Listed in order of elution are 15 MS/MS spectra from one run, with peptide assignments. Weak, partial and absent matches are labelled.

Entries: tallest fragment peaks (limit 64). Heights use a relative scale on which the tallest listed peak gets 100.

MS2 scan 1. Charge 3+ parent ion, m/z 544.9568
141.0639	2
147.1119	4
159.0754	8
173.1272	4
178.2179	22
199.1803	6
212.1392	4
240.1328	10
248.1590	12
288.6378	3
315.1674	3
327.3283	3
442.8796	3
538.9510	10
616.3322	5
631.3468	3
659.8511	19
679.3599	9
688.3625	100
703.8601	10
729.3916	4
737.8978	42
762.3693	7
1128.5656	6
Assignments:
147.1119 → y1 +K
248.1590 → y2 +T
616.3322 → y9 2+
659.8511 → y10 2+ +S
688.3625 → y11 2+ +G
737.8978 → y12 2+ +V
159.0754 → b2 +GT
315.1674 → b4 +VG
679.3599 → y11-H2O 2+
729.3916 → y12-NH3 2+
141.0639 → b2-H2O
240.1328 → b3-H2O
538.9510 → p-H2O 3+
Candidate: GTVGSILDRK[+114.0429]DETK (prob. 90%)
Theoretical neutral mass: 1631.8479 Da
Precursor mass error: +0.4 ppm
Share of listed intensity explained: 76%
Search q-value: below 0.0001
Neutral mass: 1631.849 Da

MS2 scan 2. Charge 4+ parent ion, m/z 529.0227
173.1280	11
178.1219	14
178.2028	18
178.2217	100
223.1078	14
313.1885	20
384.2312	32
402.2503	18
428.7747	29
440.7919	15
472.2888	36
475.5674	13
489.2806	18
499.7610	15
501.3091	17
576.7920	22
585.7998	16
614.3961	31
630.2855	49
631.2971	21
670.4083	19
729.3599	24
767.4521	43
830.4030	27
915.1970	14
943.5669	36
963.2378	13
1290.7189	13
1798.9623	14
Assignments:
630.2855 → y6
729.3599 → y7 +V
830.4030 → y8 +T
499.7610 → b8 2+
585.7998 → b10 2+ +AT
576.7920 → b10-H2O 2+
Candidate: GTK[+114.0429]HLSPYATLTVGDSSHK (prob. 90%)
Theoretical neutral mass: 2112.0600 Da
Precursor mass error: +0.8 ppm
Share of listed intensity explained: 22%
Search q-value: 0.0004
Neutral mass: 2112.062 Da

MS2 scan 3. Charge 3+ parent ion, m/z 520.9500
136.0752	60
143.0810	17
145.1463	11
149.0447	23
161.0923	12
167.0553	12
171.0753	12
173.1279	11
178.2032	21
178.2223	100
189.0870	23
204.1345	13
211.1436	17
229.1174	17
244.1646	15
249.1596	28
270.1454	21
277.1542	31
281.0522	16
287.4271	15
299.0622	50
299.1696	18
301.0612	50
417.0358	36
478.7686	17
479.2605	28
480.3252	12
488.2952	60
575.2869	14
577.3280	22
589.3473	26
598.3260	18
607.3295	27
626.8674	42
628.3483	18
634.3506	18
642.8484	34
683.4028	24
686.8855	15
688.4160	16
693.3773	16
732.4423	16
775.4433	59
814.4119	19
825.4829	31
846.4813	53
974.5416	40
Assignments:
589.3473 → y4
688.4160 → y5 +V
775.4433 → y6 +S
846.4813 → y7 +A
974.5416 → y8 +Q
686.8855 → y12 2+
189.0870 → b2 +ST
478.7686 → y8-H2O 2+
479.2605 → y8-NH3 2+
628.3483 → y11-H2O 2+
171.0753 → b2-H2O
270.1454 → b3-H2O
161.0923 → a2
Candidate: STVEGIQASVK[+114.0429]TAR (prob. 90%)
Theoretical neutral mass: 1559.8267 Da
Precursor mass error: +0.9 ppm
Share of listed intensity explained: 27%
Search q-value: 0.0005
Neutral mass: 1559.828 Da

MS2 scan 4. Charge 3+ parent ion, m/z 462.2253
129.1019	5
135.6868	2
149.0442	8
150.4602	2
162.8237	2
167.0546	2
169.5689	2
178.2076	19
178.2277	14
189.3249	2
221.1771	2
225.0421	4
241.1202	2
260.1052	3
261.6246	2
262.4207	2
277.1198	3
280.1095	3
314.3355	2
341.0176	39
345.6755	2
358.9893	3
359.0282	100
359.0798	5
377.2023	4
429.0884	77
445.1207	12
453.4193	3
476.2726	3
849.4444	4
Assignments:
377.2023 → y3 +TEK
476.2726 → y4 +V
849.4444 → y6 +MK[+114.0429]
260.1052 → b2 +VC[+57.0215]
129.1019 → y1-H2O
Candidate: VC[+57.0215]FEMK[+114.0429]VTEK (prob. 90%)
Theoretical neutral mass: 1383.6527 Da
Precursor mass error: +1.0 ppm
Share of listed intensity explained: 6%
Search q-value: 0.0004
Neutral mass: 1383.654 Da

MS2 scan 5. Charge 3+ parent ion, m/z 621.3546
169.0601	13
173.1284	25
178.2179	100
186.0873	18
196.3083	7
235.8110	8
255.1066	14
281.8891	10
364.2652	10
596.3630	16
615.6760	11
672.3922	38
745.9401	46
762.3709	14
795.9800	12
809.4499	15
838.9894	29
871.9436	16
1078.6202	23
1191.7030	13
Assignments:
672.3922 → y6
809.4499 → y7 +H
1078.6202 → y10 +GVL
1191.7030 → y11 +L
596.3630 → y11 2+
745.9401 → y13 2+ +GK[+114.0429]
838.9894 → y15 2+ +SV
186.0873 → b2 +GQ
169.0601 → b2-NH3
255.1066 → b3-H2O
615.6760 → p-NH3 3+
Candidate: GQSVGK[+114.0429]LGVLHPDVITK (prob. 90%)
Theoretical neutral mass: 1861.0421 Da
Precursor mass error: -0.1 ppm
Share of listed intensity explained: 54%
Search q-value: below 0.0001
Neutral mass: 1861.042 Da

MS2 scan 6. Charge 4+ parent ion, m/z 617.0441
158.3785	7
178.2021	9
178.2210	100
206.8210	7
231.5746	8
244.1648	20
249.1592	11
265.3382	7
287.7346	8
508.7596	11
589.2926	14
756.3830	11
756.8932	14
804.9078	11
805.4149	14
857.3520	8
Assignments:
244.1648 → y2 +PK
756.3830 → y13 2+
804.9078 → y14 2+ +P
857.3520 → b7
249.1592 → a2
805.4149 → y14 2+ M+1
Candidate: YIC[+57.0215]TGDFPPGTK[+114.0429]GNTFVHDPK (prob. 60%)
Neutral mass: 2464.147 Da

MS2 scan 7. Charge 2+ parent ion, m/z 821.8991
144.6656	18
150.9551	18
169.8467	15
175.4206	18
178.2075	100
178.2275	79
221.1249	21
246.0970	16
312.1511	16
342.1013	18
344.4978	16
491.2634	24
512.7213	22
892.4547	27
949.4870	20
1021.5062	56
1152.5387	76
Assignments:
892.4547 → y7
1021.5062 → y8 +E
1152.5387 → y9 +M
491.2634 → b3 +TFK[+114.0429]
221.1249 → a2
Candidate: TFK[+114.0429]MEYENPITR (prob. 90%)
Theoretical neutral mass: 1641.7821 Da
Precursor mass error: +0.9 ppm
Share of listed intensity explained: 36%
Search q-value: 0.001
Neutral mass: 1641.784 Da

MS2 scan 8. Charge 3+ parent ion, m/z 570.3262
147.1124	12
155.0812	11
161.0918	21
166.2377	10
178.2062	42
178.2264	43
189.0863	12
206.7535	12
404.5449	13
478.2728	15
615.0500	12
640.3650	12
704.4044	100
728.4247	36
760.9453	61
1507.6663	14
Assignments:
147.1124 → y1 +K
728.4247 → y5
640.3650 → y9 2+
704.4044 → y11 2+ +GA
760.9453 → y12 2+ +I
189.0863 → b2 +ST
161.0918 → a2
Candidate: STIGAYFLKPK[+114.0429]ELK (prob. 90%)
Theoretical neutral mass: 1707.9560 Da
Precursor mass error: +0.5 ppm
Share of listed intensity explained: 60%
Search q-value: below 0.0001
Neutral mass: 1707.957 Da

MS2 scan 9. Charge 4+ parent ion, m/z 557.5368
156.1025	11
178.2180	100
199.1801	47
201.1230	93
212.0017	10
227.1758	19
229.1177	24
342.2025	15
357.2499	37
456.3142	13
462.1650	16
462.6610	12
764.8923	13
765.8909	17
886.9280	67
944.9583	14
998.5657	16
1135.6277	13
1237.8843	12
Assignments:
357.2499 → y3 +PIK
456.3142 → y4 +V
998.5657 → y9
1135.6277 → y10 +H
764.8923 → y13 2+ +TEY
886.9280 → y15 2+ +DE
227.1758 → b2 +LL
342.2025 → b3 +D
199.1801 → a2
201.1230 → internal LD-CO
229.1177 → internal LD
Candidate: LLDIDETEYHADGGK[+114.0429]VPIK (prob. 90%)
Theoretical neutral mass: 2226.1168 Da
Precursor mass error: +0.6 ppm
Share of listed intensity explained: 65%
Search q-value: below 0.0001
Neutral mass: 2226.118 Da

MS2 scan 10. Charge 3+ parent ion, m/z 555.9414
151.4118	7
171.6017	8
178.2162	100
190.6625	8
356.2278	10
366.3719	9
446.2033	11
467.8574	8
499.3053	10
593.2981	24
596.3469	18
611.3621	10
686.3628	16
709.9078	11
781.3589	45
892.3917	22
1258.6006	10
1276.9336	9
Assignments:
593.2981 → y5
781.3589 → y7 +GM
356.2278 → b2 +K[+114.0429]I
686.3628 → b5 +WGS
892.3917 → y8-NH3
446.2033 → y8-H2O 2+
Candidate: K[+114.0429]IWGSAQGMDSMLK (prob. 90%)
Theoretical neutral mass: 1664.8014 Da
Precursor mass error: +0.6 ppm
Share of listed intensity explained: 38%
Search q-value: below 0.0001
Neutral mass: 1664.802 Da

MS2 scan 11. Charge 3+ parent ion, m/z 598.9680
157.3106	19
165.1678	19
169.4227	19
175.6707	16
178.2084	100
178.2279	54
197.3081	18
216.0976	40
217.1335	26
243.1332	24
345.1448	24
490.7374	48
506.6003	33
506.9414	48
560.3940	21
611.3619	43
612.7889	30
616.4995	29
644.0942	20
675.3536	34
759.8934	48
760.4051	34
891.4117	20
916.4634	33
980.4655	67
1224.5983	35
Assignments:
980.4655 → y7
490.7374 → y7 2+
1224.5983 → y9 +PF
612.7889 → y9 2+
216.0976 → b2 +SQ
345.1448 → b3 +E
916.4634 → y7-CH4SO
Candidate: SQEIIPFPSTK[+114.0429]M[+15.9949]MR (prob. 55%); or SQEIIPFPSTK[+114.0429]MM[+15.9949]R (prob. 35%)
Localization is not certain.
Neutral mass: 1793.882 Da

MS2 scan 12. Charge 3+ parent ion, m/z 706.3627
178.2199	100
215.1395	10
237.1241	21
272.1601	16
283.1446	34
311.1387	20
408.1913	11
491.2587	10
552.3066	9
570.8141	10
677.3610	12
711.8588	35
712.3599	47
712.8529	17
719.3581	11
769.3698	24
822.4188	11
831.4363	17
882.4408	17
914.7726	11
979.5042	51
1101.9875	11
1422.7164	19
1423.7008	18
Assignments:
552.3066 → y3 +YK[+114.0429]K
769.3698 → y5 +GC[+57.0215]
882.4408 → y6 +L
979.5042 → y7 +P
1422.7164 → y12
711.8588 → y12 2+
311.1387 → b2 +YF
677.3610 → b6-H2O
283.1446 → a2
215.1395 → internal TL
272.1601 → internal TLG
712.3599 → y12 2+ M+1
Candidate: YFTLGLPTGSTPLGC[+57.0215]YK[+114.0429]K (prob. 90%)
Theoretical neutral mass: 2116.0663 Da
Precursor mass error: -0.0 ppm
Share of listed intensity explained: 54%
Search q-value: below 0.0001
Neutral mass: 2116.066 Da

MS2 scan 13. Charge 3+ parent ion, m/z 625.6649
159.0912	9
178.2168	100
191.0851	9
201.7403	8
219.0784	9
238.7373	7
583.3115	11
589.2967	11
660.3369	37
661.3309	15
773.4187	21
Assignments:
589.2967 → y5
660.3369 → y6 +A
773.4187 → y7 +L
219.0784 → b2 +SM
191.0851 → a2
159.0912 → imm(W)
Candidate: SMLQK[+114.0429]TWLLADEGLR (prob. 90%)
Theoretical neutral mass: 1873.9720 Da
Precursor mass error: +0.5 ppm
Share of listed intensity explained: 41%
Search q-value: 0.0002
Neutral mass: 1873.973 Da

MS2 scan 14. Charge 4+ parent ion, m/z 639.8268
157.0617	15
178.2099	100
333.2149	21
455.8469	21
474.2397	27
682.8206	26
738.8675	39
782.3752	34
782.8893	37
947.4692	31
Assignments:
947.4692 → y8
474.2397 → y8 2+
738.8675 → y13 2+
782.3752 → y14 2+ +S
Candidate: TFK[+114.0429]EFLLSLDDSVDETEAVKR (prob. 60%)
Neutral mass: 2555.278 Da

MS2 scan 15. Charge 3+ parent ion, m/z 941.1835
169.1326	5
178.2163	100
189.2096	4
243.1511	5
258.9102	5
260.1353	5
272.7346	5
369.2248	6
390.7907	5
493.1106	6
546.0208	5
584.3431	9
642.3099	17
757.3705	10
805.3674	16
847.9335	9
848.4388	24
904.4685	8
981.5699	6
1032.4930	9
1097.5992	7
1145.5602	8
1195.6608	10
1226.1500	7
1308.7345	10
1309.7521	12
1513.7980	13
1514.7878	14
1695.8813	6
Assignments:
642.3099 → y6
805.3674 → y7 +Y
1032.4930 → y9 +NL
1145.5602 → y10 +I
1513.7980 → y14
981.5699 → b8
1195.6608 → b10 +DV
1308.7345 → b11 +I
Candidate: GILQLDK[+114.0429]VDVIPVTAINLYPDGPEK (prob. 90%)
Theoretical neutral mass: 2820.5273 Da
Precursor mass error: +0.5 ppm
Share of listed intensity explained: 26%
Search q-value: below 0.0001
Neutral mass: 2820.529 Da

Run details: Organism of origin: Homo sapiens. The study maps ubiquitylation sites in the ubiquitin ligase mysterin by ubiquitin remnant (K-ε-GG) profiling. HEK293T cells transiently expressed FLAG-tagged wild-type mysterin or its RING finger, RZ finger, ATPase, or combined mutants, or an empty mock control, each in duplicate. Recorded for this sample: strain: HEK293T; material: cells; extract: K-ε-GG ubiquitin remnant peptide enrichment. The proteins were cleaved with trypsin. Fragment spectra were generated by HCD and measured on Orbitrap Fusion Lumos.